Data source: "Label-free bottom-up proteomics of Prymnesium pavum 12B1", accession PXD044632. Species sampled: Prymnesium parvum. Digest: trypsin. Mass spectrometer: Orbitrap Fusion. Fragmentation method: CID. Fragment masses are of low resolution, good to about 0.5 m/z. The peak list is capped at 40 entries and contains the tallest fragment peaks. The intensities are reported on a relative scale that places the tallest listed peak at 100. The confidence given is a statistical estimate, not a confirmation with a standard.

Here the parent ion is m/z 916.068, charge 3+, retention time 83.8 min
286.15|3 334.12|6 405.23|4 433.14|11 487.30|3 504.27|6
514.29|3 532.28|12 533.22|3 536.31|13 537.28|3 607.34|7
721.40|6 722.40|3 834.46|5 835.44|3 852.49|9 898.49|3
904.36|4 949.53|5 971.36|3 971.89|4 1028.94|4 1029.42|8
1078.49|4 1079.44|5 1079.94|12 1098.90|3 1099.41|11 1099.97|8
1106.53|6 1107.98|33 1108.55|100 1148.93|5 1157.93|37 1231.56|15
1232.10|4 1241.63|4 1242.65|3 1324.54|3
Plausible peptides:
* VGEFVGTDDNGNHYYEDLNAPYTR, 99%
Mods: none | Chemical formula: C120H168N32O43 | Bond coverage: 13 of 23 | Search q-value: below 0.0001 | Neutral mass: 2745.182 Da
Interpreted peaks:
536.31 → y4
607.34 → y5
721.40 → y6
834.46 → y7
949.53 → y8
1078.49 → y9
1241.63 → y10
971.36 → y16^2
1029.42 → y17^2
1079.94 → y18^2
1107.98 → y19^2
1157.93 → y20^2
286.15 → b3
433.14 → b4
532.28 → b5
514.29 → b5-18
405.23 → a4
504.27 → a5
1099.41 → y19-17^2 or y19-18^2
533.22 → b5 13C
537.28 → y4 13C
722.40 → y6 13C
835.44 → y7 13C
1242.65 → y10 13C